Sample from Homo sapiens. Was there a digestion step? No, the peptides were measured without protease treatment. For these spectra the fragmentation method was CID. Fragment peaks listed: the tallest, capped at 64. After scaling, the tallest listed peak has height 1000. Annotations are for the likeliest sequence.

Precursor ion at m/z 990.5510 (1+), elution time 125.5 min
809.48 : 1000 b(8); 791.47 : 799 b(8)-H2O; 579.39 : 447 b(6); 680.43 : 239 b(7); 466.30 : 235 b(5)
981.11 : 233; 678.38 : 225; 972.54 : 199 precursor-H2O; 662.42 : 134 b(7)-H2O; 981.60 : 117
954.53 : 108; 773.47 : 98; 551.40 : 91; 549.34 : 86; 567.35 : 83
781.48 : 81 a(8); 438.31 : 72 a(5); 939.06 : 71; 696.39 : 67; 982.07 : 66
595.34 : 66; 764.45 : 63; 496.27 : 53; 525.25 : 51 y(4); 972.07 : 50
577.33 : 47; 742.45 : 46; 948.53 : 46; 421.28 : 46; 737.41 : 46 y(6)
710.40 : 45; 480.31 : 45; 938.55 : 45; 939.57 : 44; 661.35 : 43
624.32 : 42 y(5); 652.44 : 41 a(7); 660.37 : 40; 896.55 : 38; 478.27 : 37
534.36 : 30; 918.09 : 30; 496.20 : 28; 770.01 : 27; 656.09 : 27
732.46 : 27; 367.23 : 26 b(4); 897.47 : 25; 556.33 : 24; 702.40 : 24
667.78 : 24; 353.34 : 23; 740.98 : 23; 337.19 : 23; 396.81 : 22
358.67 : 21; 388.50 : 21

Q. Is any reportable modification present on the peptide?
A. No reportable modification.

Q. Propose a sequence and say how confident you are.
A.
#1 GPVLVITEY, 0.99